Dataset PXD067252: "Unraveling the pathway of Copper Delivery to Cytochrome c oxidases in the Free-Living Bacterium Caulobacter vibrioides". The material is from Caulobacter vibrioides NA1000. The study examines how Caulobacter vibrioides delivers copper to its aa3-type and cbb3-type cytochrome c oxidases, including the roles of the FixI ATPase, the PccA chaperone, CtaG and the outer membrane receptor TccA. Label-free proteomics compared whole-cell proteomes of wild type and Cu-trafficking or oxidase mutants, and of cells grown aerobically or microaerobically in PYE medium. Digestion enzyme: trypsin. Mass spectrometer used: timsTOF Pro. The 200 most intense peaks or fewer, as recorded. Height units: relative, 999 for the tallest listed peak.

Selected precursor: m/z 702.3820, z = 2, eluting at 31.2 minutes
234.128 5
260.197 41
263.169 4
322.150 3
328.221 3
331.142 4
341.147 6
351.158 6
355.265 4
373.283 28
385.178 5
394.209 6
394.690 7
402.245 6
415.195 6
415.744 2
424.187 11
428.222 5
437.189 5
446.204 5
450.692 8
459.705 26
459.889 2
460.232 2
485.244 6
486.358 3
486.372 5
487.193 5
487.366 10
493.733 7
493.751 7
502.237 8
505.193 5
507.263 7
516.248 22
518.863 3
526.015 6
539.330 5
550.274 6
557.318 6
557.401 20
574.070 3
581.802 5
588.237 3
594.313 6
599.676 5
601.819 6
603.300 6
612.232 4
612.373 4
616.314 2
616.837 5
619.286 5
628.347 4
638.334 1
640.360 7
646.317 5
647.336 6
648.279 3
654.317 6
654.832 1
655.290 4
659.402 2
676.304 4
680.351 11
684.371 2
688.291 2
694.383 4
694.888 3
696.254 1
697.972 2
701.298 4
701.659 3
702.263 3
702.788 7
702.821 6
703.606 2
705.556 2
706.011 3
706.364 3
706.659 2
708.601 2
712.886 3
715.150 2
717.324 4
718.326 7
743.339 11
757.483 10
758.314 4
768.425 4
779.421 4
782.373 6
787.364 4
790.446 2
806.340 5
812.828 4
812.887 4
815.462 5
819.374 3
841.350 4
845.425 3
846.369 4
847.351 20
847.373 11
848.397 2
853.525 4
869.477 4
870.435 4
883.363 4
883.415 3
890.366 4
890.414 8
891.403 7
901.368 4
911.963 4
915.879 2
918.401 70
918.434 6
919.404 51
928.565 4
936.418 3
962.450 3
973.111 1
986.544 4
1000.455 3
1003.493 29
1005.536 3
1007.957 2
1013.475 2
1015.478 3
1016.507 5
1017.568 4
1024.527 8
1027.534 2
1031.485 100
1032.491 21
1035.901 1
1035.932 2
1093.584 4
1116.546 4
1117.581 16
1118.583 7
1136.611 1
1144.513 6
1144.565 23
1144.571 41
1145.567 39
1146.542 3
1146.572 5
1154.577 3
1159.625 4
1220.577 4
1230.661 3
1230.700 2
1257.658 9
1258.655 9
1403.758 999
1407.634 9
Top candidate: MTREEAEAILIK
How sure: very likely
Mods: none
Formula: C60H106N16O20S
Theoretical neutral mass: 1402.7490 Da
Mass error: +0.3 ppm
Explained intensity: 70%
Bonds covered: 7 of 11
Taxon: Caulobacter vibrioides
Residues whose order the peaks leave open: M1-E5
Peak annotations: 260.197 is y2, 373.283 is y3, 486.372 is y4, 557.401 is y5, 757.483 is y7, 718.326 is b6, 847.351 is b7, 424.187 is b7 2+, 918.401 is b8, 459.705 is b8 2+, 1031.485 is b9, 516.248 is b9 2+, 1144.565 is b10, 1257.658 is b11, 628.347 is y11-NH3 2+, 901.368 is b8-NH3, 450.692 is b8-H2O 2+, 1013.475 is b9-H2O, 1003.493 is a9, 1403.758 is prec, 415.195 is internal-REE, 919.404 is b8 isotope, 1032.491 is b9 isotope, 1258.655 is b11 isotope